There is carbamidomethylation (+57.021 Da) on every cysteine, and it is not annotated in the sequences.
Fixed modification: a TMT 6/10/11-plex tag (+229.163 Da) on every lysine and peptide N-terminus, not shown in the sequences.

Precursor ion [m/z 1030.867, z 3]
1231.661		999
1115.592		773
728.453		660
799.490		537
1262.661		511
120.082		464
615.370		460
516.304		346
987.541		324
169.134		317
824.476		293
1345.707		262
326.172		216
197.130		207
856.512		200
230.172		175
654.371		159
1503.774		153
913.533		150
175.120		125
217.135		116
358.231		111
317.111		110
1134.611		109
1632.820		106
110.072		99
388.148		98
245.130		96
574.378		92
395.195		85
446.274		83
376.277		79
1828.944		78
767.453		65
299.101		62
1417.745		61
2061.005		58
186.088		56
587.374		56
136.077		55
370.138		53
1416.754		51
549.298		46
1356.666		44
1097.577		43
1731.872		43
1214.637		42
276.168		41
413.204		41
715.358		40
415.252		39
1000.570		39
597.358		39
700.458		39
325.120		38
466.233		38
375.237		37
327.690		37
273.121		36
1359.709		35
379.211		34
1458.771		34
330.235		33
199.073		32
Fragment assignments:
110.072  Imm-H
120.082  Imm-F
136.077  Imm-Y
169.134  internal-PV-CO
175.120  y1
186.088  internal-AN
197.130  internal-PV
217.135  internal-FP-CO
230.172  intact tag
245.130  internal-FP
273.121  internal-SAN
276.168  y2
317.111  internal-GGSD
326.172  internal-PVE
327.690  y6++
330.235  a1
358.231  b1
375.237  y3
379.211  internal-GLHA
413.204  internal-PVES
415.252  b2
446.274  y4
516.304  b3
587.374  a4
597.358  b4-H2O
615.370  b4
654.371  y6
700.458  a5
715.358  internal-PFYGLH
728.453  b5
767.453  y7
799.490  b6
824.476  y8
856.512  b7
913.533  b8
987.541  y9
1000.570  b9
1097.577  b10-H2O
1115.592  b10
1134.611  y10
1214.637  y11-NH3
1231.661  y11
1262.661  b11
1345.707  y12
1359.709  b12
1416.754  y13
1503.774  y14
1632.820  y15
1828.944  y17
ID: QGTVIAGGSDFPVESANPFYGLHAAVTR (99%)
Modifications: only the fixed ones; Formula: C136[13C]4H213N36[15N]O42; Monoisotopic mass: 3089.5773 Da; Share of listed intensity explained: 91%; Backbone bonds with an ion: 26 of 27; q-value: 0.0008; Neutral mass: 3089.579 Da

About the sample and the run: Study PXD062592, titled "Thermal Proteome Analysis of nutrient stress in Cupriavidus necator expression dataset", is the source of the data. Taxonomy: Cupriavidus necator H16. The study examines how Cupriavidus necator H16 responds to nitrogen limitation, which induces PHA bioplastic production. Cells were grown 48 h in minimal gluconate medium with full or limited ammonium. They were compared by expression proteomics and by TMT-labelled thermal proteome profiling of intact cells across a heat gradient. Conditions of this sample: strain: H16; material: cells. Enzyme used for proteolysis: trypsin. For these measurements the instrument was Q Exactive. Where isotope peaks gave a fragment's charge, it was converted to its singly charged m/z.